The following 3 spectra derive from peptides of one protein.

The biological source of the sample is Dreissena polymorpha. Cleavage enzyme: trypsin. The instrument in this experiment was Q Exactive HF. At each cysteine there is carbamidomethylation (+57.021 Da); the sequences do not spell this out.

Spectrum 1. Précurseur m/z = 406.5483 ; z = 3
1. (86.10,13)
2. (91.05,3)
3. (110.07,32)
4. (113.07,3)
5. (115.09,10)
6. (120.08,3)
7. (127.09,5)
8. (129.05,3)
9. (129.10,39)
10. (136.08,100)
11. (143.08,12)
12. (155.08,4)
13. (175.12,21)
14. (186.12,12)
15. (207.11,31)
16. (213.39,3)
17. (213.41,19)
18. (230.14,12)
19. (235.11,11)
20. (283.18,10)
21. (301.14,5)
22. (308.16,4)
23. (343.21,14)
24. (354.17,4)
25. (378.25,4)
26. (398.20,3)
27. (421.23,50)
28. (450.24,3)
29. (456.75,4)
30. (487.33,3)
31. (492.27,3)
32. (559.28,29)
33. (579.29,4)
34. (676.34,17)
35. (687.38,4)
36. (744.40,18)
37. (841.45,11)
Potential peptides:
  YAAAPGKSEPAR, 0.99
Fragment matches: immonium Y (136.08) | y8 2+ (421.23) | a2 (207.11) | y5 (559.28) | y1 (175.12) | y7 (744.40) | y3 (343.21) | int AA (143.08) | int GK (186.12) | b2 (235.11) | y8 (841.45) | int PGK (283.18) | int AA-CO (115.09) | int PG-CO (127.09) | int PG (155.08) | y9 2+ (456.75) | y6 (687.38) | y10 2+ (492.27)

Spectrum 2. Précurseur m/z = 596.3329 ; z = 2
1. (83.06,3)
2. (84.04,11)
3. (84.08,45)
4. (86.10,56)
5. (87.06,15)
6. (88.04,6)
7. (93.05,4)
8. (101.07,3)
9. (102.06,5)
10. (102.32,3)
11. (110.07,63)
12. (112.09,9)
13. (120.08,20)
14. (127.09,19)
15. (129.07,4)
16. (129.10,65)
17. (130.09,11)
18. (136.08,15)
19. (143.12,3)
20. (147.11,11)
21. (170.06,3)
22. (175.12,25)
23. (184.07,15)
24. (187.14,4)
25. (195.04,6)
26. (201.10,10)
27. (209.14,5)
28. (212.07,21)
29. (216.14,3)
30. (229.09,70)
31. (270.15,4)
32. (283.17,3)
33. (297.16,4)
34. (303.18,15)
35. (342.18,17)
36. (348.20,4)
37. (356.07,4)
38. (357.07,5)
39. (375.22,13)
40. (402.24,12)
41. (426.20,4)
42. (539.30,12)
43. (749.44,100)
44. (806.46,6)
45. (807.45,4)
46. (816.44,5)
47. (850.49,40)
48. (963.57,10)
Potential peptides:
  NNITPLHVAGR, 0.99
Fragment matches: y7 (749.44) | b2 (229.09) | immonium H (110.07) | immonium L/I (86.10) | y8 (850.49) | y1 (175.12) | b2-NH3 (212.07) | b3 (342.18) | y3 (303.18) | a1 (87.06) | y7 2+ (375.22) | y5 (539.30) | y4 (402.24) | a2 (201.10) | y9 (963.57) | immonium R-NH3 (112.09) | b4-NH3 (426.20) | int PLH (348.20) | y5 2+ (270.15) | int AG (129.07) | int AG-CO (101.07)

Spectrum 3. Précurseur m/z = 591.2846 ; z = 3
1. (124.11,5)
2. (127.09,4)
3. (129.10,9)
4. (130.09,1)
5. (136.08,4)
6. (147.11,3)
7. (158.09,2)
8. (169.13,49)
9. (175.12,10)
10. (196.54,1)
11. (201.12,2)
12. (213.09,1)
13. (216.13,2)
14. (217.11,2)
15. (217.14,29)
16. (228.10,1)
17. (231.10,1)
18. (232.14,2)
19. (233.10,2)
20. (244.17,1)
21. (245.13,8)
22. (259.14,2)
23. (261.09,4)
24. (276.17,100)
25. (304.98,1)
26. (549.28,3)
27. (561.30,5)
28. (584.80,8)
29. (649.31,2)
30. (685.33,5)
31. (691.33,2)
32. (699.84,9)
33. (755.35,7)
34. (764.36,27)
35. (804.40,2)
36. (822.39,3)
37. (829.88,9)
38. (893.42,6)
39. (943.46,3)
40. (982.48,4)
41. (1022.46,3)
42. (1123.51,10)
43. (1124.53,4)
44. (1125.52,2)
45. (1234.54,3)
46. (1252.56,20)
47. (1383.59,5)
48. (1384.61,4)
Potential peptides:
  LMETEAHAGRDVADTR, 0.99
Fragment matches: y2 (276.17) | a2 (217.14) | y14 2+ (764.36) | y1 (175.12) | y13 2+ (699.84) | y15 2+ (829.88) | b2 (245.13) | y11 2+ (584.80) | y14-H2O 2+ (755.35) | y5 (561.30) | int ME (261.09) | y9-NH3 (943.46) | y10 2+ (549.28) | y1-NH3 (158.09) | y12 2+ (649.31) | y2-NH3 (259.14) | int ME-CO (233.10) | b13 2+ (691.33) | int ET-H2O (213.09) | int ET (231.10)

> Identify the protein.
Ankyrin (DPMN_032706, A0A9D4RKC4).

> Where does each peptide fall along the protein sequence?
NNITPLHVAGR (243-253), LMETEAHAGRDVADTR (1013-1028), YAAAPGKSEPAR (1090-1101).

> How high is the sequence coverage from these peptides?
The covered part amounts to 39 of 1138 residues (3%).